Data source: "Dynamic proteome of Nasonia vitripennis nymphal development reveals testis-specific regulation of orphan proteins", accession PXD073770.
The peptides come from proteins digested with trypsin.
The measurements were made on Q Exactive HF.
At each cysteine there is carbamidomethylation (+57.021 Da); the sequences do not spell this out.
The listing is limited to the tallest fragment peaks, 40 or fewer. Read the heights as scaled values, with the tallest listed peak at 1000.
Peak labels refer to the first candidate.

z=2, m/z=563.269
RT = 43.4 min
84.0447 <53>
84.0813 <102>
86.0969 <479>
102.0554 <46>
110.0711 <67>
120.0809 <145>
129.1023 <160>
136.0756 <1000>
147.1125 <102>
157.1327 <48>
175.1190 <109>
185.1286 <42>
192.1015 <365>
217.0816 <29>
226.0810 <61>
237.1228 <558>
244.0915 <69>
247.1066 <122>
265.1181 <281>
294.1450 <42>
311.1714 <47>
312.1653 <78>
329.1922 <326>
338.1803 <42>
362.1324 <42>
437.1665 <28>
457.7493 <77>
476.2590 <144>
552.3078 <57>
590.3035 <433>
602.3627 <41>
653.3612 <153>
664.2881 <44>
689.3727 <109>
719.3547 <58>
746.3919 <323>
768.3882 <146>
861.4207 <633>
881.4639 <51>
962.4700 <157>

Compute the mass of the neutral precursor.
The calculation (m/z − 1.00728) × 2 returns 1124.523 Da.

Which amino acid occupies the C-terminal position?
Lysine, symbol K.

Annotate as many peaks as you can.
y1 +K	147.1125
y6	746.3919
y7 +D	861.4207
y8 +T	962.4700
b2 +YT	265.1181
y1-H2O	129.1023
b2-H2O	247.1066
b3-H2O	362.1324
a2	237.1228
internal-TD	217.0816
immonium E-H2O	84.0447
immonium K-NH3	84.0813
immonium L/I	86.0969
immonium E	102.0554
immonium Y	136.0756

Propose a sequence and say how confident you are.
YTDLDELEK
Estimated confidence: firm

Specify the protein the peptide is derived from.
Brahma (A0A7M7H7W3), residues 2202 to 2210 (other genes whose proteins hold it: 1).

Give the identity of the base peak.
The m/z 136.0756 peak is immonium Y, meaning the immonium ion of tyrosine.

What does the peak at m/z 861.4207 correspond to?
Peak m/z 861.4207 -> y7: the last 7 residues (DLDELEK), charge 1+.

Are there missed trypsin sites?
No site was missed.